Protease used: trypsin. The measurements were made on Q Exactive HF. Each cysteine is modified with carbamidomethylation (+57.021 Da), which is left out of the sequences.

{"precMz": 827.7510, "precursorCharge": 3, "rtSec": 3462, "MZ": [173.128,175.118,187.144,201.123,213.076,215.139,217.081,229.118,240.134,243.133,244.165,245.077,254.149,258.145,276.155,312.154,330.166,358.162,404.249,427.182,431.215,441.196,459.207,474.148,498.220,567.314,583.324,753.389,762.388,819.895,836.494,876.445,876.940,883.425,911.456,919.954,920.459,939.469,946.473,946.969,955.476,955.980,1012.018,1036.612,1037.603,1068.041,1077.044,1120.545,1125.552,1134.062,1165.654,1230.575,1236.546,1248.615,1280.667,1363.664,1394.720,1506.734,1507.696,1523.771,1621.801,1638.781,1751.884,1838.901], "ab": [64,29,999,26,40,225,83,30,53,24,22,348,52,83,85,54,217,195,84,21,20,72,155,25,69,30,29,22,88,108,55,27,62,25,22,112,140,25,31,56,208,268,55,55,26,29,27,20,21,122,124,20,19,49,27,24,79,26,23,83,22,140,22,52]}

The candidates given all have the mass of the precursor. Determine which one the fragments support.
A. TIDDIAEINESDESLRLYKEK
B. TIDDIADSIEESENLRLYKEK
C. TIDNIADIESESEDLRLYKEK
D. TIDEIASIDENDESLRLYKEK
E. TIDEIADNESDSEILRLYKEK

D, namely TIDEIASIDENDESLRLYKEK. A count of matched b and y ions gives 11 for A, 7 for B, 8 for C, 23 for D and 12 for E.

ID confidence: 99%
Identified fragments: 173.13 is int SI-CO, 187.14 is a2, 201.12 is int SI, 215.14 is b2, 217.08 is int ES, 229.12 is int ID, 243.13 is int EI, 245.08 is int DE, 258.15 is y2-H2O, 276.16 is y2, 312.15 is b3-H2O, 330.17 is b3, 358.16 is int IDE, 404.25 is y3, 431.22 is a4, 441.20 is b4-H2O, 459.21 is b4, 474.15 is int DEND, 567.31 is y4, 583.32 is y9^2, 753.39 is y12-H2O^2, 762.39 is y12^2, 819.90 is y13^2, 836.49 is y6, 876.45 is y14^2, 911.46 is y15-NH3^2, 919.95 is y15^2, 920.46 is y15^2 13C, 946.47 is y16-H2O^2, 946.97 is y16-NH3^2, 955.48 is y16^2, 955.98 is y16^2 13C, 1012.02 is y17^2, 1036.61 is y8, 1068.04 is y18-NH3^2, 1125.55 is y19-NH3^2, 1134.06 is y19^2, 1165.65 is y9, 1280.67 is y10, 1394.72 is y11, 1506.73 is y12-NH3, 1523.77 is y12, 1638.78 is y13, 1751.88 is y14, 1838.90 is y15